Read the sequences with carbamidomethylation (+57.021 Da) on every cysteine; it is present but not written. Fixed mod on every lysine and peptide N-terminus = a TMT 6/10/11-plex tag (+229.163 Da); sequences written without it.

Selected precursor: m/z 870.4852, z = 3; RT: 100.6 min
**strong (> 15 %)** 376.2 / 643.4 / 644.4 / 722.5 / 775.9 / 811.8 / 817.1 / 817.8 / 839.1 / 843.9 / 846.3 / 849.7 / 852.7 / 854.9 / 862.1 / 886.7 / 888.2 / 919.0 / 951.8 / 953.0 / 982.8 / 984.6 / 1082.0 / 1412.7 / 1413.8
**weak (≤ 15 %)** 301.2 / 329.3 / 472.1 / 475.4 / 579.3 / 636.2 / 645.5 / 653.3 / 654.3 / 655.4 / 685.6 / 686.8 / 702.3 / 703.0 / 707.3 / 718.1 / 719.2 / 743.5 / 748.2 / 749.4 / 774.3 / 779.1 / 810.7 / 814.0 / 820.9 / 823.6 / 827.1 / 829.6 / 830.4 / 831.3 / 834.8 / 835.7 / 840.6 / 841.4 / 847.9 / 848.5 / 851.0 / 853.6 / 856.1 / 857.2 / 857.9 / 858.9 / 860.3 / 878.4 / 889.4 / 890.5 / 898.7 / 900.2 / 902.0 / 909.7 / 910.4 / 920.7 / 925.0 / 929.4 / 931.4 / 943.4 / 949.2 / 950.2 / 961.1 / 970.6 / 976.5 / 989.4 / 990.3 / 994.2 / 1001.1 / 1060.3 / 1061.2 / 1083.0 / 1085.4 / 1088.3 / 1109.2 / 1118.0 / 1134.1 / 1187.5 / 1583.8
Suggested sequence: KGQAVTLM[Oxidation]MDATNMPAVK [55%]; or KGQAVTLMM[Oxidation]DATNMPAVK [40%]
Localization is not certain.
Protein match: Squalene synthase (FDFT1, P37268)
Residues: 318-335
Taxon: Homo sapiens
Observed mass: 2608.434 Da
Identified fragments (top candidate):
376.2,y(1)
475.4,y(2)
643.4,y(4)
654.3,y(10)²⁺
718.1,b(9)²⁺
775.9,b(10)²⁺
919.0,b(13)²⁺
1118.0,b(17)²⁺
852.7,b(12)-H2O²⁺
579.3,y(9)-H2O²⁺ or b(7)²⁺

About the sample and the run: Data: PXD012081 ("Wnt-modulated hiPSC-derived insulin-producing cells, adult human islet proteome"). Source species: Homo sapiens. Sample conditions: run type: fraction series; material: hiPSC-derived pancreatic endocrine cells and adult pancreatic islets (mixed in TMT pool); extract: basic pH reversed-phase peptide fraction. The peptides come from proteins digested with trypsin. Instrument: Orbitrap Fusion, CID. Fragment masses are of low resolution, good to about 0.5 m/z.